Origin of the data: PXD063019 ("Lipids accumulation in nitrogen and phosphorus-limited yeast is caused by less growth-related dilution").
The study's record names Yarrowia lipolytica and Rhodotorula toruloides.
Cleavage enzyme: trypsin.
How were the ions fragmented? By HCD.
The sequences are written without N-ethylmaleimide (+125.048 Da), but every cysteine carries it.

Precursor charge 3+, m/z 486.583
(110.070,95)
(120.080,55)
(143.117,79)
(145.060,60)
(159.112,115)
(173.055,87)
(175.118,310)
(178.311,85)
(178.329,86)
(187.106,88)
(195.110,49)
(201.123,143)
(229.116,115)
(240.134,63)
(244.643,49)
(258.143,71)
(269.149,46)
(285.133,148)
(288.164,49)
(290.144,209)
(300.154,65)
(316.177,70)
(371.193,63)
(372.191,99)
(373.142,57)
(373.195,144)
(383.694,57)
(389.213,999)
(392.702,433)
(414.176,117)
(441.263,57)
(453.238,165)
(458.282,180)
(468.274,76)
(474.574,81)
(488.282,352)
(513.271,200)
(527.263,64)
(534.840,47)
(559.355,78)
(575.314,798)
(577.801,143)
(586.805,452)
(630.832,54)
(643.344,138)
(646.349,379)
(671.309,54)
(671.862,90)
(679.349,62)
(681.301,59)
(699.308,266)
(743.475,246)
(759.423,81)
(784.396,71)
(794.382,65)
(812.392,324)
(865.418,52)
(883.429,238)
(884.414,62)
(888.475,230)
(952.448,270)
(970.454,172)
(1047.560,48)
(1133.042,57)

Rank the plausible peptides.
#1 DGLFHELASVVDR - 0.99

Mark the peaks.
175.118 -> y1, 290.144 -> y2, 389.213 -> y3, 195.110 -> y3++, 488.282 -> y4, 244.643 -> y4++, 575.314 -> y5, 288.164 -> y5++, 646.349 -> y6, 759.423 -> y7, 888.475 -> y8, 513.271 -> y9++, 586.805 -> y10++, 643.344 -> y11++, 671.862 -> y12++, 173.055 -> b2, 699.308 -> b6, 812.392 -> b7, 883.429 -> b8, 970.454 -> b9, 372.191 -> y3-NH3, 577.801 -> y10-H2O++, 681.301 -> b6-H2O, 794.382 -> b7-H2O, 865.418 -> b8-H2O, 952.448 -> b9-H2O, 145.060 -> a2, 258.143 -> a3, 671.309 -> a6, 784.396 -> a7, 159.112 -> SV-CO internal, 187.106 -> SV internal, 285.133 -> FH internal, 414.176 -> FHE internal, 527.263 -> LFHE internal, 110.070 -> imm. H, 120.080 -> imm. F

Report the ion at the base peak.
You are looking at y3 at m/z 389.213, which corresponds to the last 3 residues (VDR), charge 1+.

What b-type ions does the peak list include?
b2, b6, b7, b8 and b9.

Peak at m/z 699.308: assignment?
m/z 699.308 = b6; the first 6 residues (DGLFHE), charge 1+.